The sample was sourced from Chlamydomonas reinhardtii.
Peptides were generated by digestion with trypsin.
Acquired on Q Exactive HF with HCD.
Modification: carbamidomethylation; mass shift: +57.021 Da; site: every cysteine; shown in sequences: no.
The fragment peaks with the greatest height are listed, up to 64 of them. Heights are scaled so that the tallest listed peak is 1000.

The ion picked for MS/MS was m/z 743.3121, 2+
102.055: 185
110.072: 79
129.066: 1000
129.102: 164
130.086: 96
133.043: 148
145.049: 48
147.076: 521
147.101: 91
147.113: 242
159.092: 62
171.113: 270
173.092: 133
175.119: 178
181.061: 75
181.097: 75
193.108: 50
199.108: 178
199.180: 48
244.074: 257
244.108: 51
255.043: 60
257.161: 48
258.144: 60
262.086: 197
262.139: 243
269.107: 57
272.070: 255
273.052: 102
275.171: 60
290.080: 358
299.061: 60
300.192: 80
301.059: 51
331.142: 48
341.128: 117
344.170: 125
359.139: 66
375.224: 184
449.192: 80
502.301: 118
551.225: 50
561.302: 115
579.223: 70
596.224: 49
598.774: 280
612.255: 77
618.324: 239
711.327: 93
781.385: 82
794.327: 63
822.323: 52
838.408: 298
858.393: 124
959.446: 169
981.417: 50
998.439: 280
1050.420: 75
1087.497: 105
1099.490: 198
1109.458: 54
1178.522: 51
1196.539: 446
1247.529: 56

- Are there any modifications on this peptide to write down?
  No, none to report.

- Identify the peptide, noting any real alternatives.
  ECPTCGYGWLDK (0.99)

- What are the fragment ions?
  1196.539 -> y10; 290.080 -> b2; 838.408 -> y7; 598.774 -> y10^2; 998.439 -> y8; 171.113 -> int(PT-CO); 272.070 -> b2-H2O; 262.139 -> y2; 147.113 -> y1; 618.324 -> y5; 1099.490 -> y9; 262.086 -> a2; 102.055 -> a1; 375.224 -> y3; 199.108 -> int(PT); 129.102 -> y1-H2O; 133.043 -> imm. C(cam); 561.302 -> y4; 130.086 -> y1-NH3; 781.385 -> y6; 181.097 -> int(PT-H2O); 579.223 -> int(PTCGY); 359.139 -> a3; 159.092 -> imm. W; 244.108 -> int(GW); 1178.522 -> y10-H2O; 981.417 -> y8-NH3

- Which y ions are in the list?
  y1, y2, y3, y4, y5, y6, y7, y8, y9 and y10.

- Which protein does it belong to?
  Uncharacterized protein (CHLRE_16g657650v5, A8J8I8), residues 10 to 21.